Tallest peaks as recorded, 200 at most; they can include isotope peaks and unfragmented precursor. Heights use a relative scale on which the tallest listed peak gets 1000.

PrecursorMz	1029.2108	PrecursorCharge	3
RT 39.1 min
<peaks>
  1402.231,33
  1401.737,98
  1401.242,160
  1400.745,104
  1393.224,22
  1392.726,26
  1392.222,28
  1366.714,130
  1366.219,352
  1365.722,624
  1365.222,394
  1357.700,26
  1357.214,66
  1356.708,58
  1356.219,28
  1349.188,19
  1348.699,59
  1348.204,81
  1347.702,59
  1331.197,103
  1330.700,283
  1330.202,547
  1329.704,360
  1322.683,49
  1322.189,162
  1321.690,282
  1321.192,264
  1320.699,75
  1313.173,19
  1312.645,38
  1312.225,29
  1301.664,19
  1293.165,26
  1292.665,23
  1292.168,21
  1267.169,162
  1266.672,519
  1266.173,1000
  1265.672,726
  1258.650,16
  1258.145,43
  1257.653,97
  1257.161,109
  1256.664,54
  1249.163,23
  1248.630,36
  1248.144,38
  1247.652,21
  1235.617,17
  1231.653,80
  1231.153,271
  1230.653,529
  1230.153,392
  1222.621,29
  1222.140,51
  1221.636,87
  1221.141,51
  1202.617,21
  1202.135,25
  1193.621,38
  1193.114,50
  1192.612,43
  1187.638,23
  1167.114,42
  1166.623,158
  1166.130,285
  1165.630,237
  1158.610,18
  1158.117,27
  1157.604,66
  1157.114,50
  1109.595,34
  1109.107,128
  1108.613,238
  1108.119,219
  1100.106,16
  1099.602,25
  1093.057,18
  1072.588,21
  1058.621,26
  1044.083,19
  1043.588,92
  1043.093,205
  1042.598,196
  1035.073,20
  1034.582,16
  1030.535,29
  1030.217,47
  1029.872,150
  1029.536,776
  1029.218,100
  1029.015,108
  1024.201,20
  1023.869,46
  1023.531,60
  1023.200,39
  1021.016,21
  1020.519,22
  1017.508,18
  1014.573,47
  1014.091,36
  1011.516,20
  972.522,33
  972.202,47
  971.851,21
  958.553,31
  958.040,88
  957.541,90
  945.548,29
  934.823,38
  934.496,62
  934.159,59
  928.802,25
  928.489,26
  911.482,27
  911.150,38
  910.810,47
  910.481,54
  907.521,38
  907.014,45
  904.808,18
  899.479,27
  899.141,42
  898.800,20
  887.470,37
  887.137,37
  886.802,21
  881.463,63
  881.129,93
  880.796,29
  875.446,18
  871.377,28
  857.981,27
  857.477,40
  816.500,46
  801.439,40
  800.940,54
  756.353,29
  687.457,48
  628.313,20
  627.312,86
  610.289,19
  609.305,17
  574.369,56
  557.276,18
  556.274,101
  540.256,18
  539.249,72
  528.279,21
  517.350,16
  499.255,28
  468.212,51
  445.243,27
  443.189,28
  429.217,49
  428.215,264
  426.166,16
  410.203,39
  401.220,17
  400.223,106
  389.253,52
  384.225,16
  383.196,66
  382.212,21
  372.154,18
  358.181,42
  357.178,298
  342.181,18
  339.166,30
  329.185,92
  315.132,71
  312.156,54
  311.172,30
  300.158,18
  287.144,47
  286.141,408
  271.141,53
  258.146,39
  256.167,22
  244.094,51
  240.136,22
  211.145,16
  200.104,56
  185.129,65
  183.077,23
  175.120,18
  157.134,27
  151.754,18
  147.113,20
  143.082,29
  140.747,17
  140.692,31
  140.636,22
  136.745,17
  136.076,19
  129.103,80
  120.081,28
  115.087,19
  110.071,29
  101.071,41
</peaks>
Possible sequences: {"GDLAAQAEDMGLTVIRQEELEELGKNKK": "very high, 99%"}
Modifications: none
Share of listed intensity explained: 78%
From protein: Large ribosomal subunit protein uL1 (rpl1, Q6M0L0)
Taxon: Methanococcus maripaludis
Measured neutral mass: 3084.611 Da
Identified fragments:
* 101.071 = Q immonium
* 115.087 = internal-AA-28
* 129.103 = y1-18
* 143.082 = internal-AA
* 147.113 = y1
* 157.134 = internal-LA-28
* 185.129 = internal-LA
* 200.104 = internal-AQ
* 256.167 = internal-LAA
* 258.146 = a3
* 271.141 = internal-AAQ
* 286.141 = b3
* 287.144 = b3 13C
* 300.158 = internal-DLA
* 329.185 = a4
* 339.166 = b4-18
* 342.181 = internal-AAQA
* 357.178 = b4
* 358.181 = b4 13C
* 384.225 = internal-LAAQ
* 389.253 = y3
* 400.223 = a5
* 410.203 = b5-18
* 428.215 = b5
* 429.217 = b5 13C
* 517.350 = y4
* 528.279 = a6
* 539.249 = b6-17
* 540.256 = b6-17 13C
* 556.274 = b6
* 557.276 = b6 13C
* 574.369 = y5
* 609.305 = b7-18
* 610.289 = b7-17
* 627.312 = b7
* 628.313 = b7 13C
* 687.457 = y6
* 756.353 = b8
* 800.940 = y13^2+
* 801.439 = y13^2+ 13C
* 816.500 = y7
* 857.477 = y14^2+
* 857.981 = y14^2+ 13C
* 871.377 = b9
* 907.014 = y15^2+
* 907.521 = y15^2+ 13C
* 934.159 = y25^3+
* 934.496 = y25^3+ 13C
* 934.823 = y25^3+ 13C2
* 945.548 = y8
* 957.541 = y16^2+
* 958.040 = y16^2+ 13C
* 971.851 = y26^3+
* 1014.091 = y17^2+
* 1023.200 = precursor-18^3+
* 1023.531 = precursor-18^3+ 13C
* 1023.869 = precursor-18^3+ 13C2
* 1024.201 = precursor-18^3+ 13C3
* 1042.598 = y18^2+
* 1043.093 = y18^2+ 13C
* 1043.588 = y18^2+ 13C2
* 1044.083 = y18^2+ 13C3
* 1058.621 = y9
* 1099.602 = y19-17^2+
* 1100.106 = y19-17^2+ 13C
* 1108.119 = y19^2+
* 1108.613 = y19^2+ 13C
* 1109.107 = y19^2+ 13C2
* 1157.114 = y20-17^2+
* 1165.630 = y20^2+
* 1166.130 = y20^2+ 13C
* 1166.623 = y20^2+ 13C2
* 1221.141 = y21-18^2+
* 1221.636 = y21-17^2+
* 1222.140 = y21-17^2+ 13C
* 1230.153 = y21^2+
* 1230.653 = y21^2+ 13C
* 1231.153 = y21^2+ 13C2
* 1231.653 = y21^2+ 13C3
* 1256.664 = y22-18^2+
* 1257.161 = y22-17^2+
* 1257.653 = y22-17^2+ 13C
* 1258.145 = y22-17^2+ 13C2
* 1258.650 = y22-17^2+ 13C3
* 1265.672 = y22^2+
* 1266.173 = y22^2+ 13C
* 1266.672 = y22^2+ 13C2
* 1267.169 = y22^2+ 13C3
* 1320.699 = y23-18^2+
* 1321.192 = y23-17^2+
* 1321.690 = y23-17^2+ 13C
* 1322.189 = y23-17^2+ 13C2
* 1322.683 = y23-17^2+ 13C3
* 1329.704 = y23^2+
* 1330.202 = y23^2+ 13C
* 1330.700 = y23^2+ 13C2
* 1331.197 = y23^2+ 13C3
* 1356.219 = y24-18^2+
* 1356.708 = y24-17^2+
* 1357.214 = y24-17^2+ 13C
* 1365.222 = y24^2+
* 1365.722 = y24^2+ 13C
* 1366.219 = y24^2+ 13C2
* 1366.714 = y24^2+ 13C3
* 1392.222 = y25-17^2+
* 1392.726 = y25-17^2+ 13C
* 1393.224 = y25-17^2+ 13C2
* 1400.745 = y25^2+
* 1401.242 = y25^2+ 13C
* 1401.737 = y25^2+ 13C2
* 1402.231 = y25^2+ 13C3

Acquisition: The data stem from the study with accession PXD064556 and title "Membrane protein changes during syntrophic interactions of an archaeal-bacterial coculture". Organisms in this study: Nitratidesulfovibrio vulgaris str. Hildenborough and Methanococcus maripaludis S2. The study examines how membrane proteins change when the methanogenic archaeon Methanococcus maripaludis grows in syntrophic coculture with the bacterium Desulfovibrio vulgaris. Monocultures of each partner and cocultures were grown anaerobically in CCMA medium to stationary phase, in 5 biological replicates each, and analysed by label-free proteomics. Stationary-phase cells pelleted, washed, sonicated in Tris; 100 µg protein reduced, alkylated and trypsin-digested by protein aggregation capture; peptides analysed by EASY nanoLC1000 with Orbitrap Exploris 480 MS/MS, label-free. Sample conditions: material: whole cells; medium: CCMA medium, anaerobic, 37 °C; time: stationary phase. Protein cleavage by trypsin. The mass spectrometer used was Orbitrap Exploris 480, with HCD as the fragmentation method.